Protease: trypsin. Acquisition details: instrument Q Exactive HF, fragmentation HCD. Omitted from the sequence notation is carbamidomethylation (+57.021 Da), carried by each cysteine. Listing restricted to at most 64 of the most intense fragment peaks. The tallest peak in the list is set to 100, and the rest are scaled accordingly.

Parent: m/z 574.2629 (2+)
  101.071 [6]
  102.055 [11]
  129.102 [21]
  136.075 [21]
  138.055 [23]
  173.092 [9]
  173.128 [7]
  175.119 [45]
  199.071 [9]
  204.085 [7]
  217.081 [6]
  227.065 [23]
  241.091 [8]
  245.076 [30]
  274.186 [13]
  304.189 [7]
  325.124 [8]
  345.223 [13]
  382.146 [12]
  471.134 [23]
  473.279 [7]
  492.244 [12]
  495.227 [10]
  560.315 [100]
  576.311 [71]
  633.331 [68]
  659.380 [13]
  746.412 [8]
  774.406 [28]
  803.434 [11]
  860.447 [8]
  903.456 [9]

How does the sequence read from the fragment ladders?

A precursor at m/z 574.2629 with charge 2+ means a neutral mass of 1146.511 Da.

Here is the y series, read from the C-terminus and starting from water plus a proton (19.018):
y1 175.119: +156.101 = R
y2 274.186: +99.067 = V
y3 345.223: +71.037 = A
y4 473.279: +128.056 = Q
y5 560.315: +87.036 = S
y6 659.380: +99.065 = V
y7 774.406: +115.026 = D
y8 903.456: +129.050 = E
Delta (MH+ - last y): 244.06 = a gap (could be D + E, in either order)

What the steps support is <244.06>EDVSQAVR; they leave the rest open.

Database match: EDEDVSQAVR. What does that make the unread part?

ED weighs 244.070, for the gap of 244.06.
Its calculated mass is 1146.515 Da, and the precursor gives 1146.511.

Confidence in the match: 0.99
Ions assigned:
101.071	imm(Q)
102.055	a1
175.119	y1
217.081	a2
227.065	b2-H2O
245.076	b2
274.186	y2
345.223	y3
471.134	b4-H2O
473.279	y4
560.315	y5
659.380	y6
774.406	y7
903.456	y8